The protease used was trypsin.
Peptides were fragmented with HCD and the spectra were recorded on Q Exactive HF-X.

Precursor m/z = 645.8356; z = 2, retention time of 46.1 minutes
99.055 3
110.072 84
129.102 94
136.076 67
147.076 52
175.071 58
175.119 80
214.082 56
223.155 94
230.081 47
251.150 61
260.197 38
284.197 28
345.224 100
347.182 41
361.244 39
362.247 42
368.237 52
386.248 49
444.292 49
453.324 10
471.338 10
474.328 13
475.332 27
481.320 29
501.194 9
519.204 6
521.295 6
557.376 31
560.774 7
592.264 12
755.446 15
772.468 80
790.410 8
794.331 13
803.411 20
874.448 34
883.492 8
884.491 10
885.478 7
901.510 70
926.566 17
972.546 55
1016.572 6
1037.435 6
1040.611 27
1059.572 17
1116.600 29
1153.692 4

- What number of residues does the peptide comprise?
  13 residues.

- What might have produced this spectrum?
  SSGSAEQSLVGLR
Reliability: 99%

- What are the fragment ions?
    147.08 a2
  175.07 b2
  175.12 y1
  214.08 b3-H2O
  345.22 y3
  444.29 y4
  501.19 b6-H2O
  519.20 b6
  557.38 y5
  755.45 y7-NH3
  772.47 y7
  883.49 y8-H2O
  901.51 y8
  972.55 y9
  1059.57 y10
  1116.60 y11

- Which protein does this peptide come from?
  Zinc finger protein 687 (Znf687, Q9D2D7), residues 1117 to 1129.

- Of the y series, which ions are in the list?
  y1, y3, y4, y5, y7, y8, y9, y10 and y11.